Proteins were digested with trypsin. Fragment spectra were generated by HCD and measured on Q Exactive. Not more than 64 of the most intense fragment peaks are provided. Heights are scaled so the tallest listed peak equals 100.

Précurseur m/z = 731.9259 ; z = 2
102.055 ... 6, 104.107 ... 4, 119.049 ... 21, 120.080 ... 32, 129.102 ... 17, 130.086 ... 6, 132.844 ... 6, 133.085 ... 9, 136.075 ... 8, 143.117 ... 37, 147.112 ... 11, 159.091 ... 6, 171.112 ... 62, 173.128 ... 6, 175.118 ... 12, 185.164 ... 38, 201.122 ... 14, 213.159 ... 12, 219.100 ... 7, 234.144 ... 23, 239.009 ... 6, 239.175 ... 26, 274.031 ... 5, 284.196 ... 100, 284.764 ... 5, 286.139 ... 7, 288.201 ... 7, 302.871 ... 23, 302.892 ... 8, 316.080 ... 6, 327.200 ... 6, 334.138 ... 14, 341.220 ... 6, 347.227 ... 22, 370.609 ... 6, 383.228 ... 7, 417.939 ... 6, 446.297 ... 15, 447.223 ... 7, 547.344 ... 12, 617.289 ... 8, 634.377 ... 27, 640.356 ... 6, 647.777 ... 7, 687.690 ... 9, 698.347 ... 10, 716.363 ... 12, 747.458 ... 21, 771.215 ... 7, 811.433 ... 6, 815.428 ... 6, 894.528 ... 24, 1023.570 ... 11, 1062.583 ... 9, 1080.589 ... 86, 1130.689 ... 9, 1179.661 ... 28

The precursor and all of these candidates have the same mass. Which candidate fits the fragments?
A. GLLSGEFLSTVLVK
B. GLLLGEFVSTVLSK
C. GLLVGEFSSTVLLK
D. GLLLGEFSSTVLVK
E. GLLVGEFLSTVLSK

Candidate E.

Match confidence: near certain, 99%
Fragment annotation: 102.055: Imm-E | 120.080: Imm-F | 129.102: y1-H2O | 130.086: y1-NH3 | 143.117: a2 | 147.112: y1 | 171.112: b2 | 173.128: int(LS-CO) | 185.164: int(LV-CO) | 201.122: int(LS) | 213.159: int(LV) | 234.144: y2 | 284.196: b3 | 286.139: int(VGE) | 334.138: int(GEF) | 347.227: y3 | 446.297: y4 | 447.223: int(GEFL) | 547.344: y5 | 634.377: y6 | 747.458: y7 | 894.528: y8 | 1023.570: y9 | 1062.583: y10-H2O | 1080.589: y10 | 1179.661: y11